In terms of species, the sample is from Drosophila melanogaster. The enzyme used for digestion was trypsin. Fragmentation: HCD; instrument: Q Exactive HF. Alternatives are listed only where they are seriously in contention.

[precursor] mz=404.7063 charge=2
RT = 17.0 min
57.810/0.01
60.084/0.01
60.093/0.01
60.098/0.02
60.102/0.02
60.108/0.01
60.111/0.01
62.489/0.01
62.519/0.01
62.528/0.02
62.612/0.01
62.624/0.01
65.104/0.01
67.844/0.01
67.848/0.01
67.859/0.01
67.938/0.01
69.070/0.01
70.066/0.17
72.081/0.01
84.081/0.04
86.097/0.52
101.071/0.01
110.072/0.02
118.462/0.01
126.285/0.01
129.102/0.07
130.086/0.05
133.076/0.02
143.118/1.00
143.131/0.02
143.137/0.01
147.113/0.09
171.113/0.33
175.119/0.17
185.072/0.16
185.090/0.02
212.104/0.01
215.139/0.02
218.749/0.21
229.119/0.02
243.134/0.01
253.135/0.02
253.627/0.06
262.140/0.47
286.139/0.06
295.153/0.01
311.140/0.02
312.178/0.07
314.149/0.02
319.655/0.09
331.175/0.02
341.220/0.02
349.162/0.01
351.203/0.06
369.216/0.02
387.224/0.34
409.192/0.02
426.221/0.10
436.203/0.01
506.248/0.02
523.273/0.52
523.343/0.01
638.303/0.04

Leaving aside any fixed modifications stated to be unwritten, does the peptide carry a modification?
Modifications to report: none.

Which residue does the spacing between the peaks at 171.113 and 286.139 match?
The match is aspartate (D): gap 115.026, residue mass 115.027.

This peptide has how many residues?
It has 7 residues.

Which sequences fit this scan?
GLDPNHR
P(correct): 99%

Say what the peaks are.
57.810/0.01 none
60.084/0.01 none
60.093/0.01 none
60.098/0.02 none
60.102/0.02 none
60.108/0.01 none
60.111/0.01 none
62.489/0.01 none
62.519/0.01 none
62.528/0.02 none
62.612/0.01 none
62.624/0.01 none
65.104/0.01 none
67.844/0.01 none
67.848/0.01 none
67.859/0.01 none
67.938/0.01 none
69.070/0.01 none
70.066/0.17 immonium P
72.081/0.01 none
84.081/0.04 none
86.097/0.52 immonium L/I
101.071/0.01 none
110.072/0.02 immonium H
118.462/0.01 none
126.285/0.01 none
129.102/0.07 none
130.086/0.05 none
133.076/0.02 none
143.118/1.00 a2
143.131/0.02 none
143.137/0.01 none
147.113/0.09 none
171.113/0.33 b2
175.119/0.17 y1
185.072/0.16 none
185.090/0.02 none
212.104/0.01 internal PN
215.139/0.02 none
218.749/0.21 none
229.119/0.02 internal LD
243.134/0.01 none
253.135/0.02 none
253.627/0.06 y4-NH3 2+
262.140/0.47 y4 2+
286.139/0.06 b3
295.153/0.01 y2-NH3
311.140/0.02 y5-NH3 2+
312.178/0.07 y2
314.149/0.02 none
319.655/0.09 y5 2+
331.175/0.02 none
341.220/0.02 none
349.162/0.01 internal PNH
351.203/0.06 none
369.216/0.02 none
387.224/0.34 none
409.192/0.02 y3-NH3
426.221/0.10 y3
436.203/0.01 none
506.248/0.02 y4-NH3
523.273/0.52 y4
523.343/0.01 none
638.303/0.04 y5

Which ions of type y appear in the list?
y1, y2, y3, y4 and y5.

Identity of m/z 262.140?
The ion y4 2+ accounts for m/z 262.140: the last 4 residues (PNHR), charge 2+.

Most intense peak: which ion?
m/z 143.118 is assigned as a2, that is, the first 2 residues (GL), charge 1+, minus CO.